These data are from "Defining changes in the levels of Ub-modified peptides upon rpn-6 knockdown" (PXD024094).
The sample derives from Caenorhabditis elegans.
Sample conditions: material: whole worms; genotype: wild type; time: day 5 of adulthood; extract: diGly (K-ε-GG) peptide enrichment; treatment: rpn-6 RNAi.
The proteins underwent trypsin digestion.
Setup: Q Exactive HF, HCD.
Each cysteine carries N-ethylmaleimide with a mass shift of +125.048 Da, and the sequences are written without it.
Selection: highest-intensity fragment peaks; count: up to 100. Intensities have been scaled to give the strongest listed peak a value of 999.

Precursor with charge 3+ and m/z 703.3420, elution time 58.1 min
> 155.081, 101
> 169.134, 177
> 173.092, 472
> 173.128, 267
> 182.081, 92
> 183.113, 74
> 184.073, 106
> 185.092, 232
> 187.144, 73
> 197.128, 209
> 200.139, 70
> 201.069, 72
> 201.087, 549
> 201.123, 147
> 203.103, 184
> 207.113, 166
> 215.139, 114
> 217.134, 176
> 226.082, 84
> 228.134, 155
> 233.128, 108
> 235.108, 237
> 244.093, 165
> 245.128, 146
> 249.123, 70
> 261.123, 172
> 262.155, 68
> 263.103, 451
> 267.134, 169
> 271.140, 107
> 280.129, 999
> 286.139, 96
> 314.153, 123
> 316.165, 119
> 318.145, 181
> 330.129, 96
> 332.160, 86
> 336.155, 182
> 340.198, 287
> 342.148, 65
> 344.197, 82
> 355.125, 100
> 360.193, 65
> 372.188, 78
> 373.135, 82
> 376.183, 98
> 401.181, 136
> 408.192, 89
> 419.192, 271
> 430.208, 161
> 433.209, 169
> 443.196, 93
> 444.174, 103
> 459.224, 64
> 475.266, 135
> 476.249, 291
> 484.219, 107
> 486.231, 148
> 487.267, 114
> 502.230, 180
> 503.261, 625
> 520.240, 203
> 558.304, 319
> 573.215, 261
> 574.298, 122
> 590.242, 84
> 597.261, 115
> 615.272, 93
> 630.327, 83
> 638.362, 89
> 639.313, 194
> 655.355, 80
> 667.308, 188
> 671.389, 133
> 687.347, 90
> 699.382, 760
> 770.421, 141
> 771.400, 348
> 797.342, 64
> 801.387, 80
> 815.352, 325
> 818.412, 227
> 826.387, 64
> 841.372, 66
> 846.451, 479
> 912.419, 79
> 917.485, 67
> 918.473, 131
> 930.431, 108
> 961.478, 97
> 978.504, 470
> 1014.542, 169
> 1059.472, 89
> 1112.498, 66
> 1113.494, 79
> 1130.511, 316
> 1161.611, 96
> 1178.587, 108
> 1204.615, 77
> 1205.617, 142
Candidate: AEENEK(gg)PFAPKYPVFNN 70%; or AEENEK(gg)PFAPKYPVNFN 25%
Neutral mass: 2107.004 Da
Annotated peaks (best match):
m/z 978.504: y8
m/z 201.087: b2
m/z 330.129: b3
m/z 444.174: b4
m/z 573.215: b5
m/z 815.352: b6
m/z 1059.472: b8
m/z 1130.511: b9
m/z 961.478: y8-NH3
m/z 797.342: b6-H2O
m/z 1112.498: b9-H2O
m/z 1113.494: b9-NH3
m/z 173.092: a2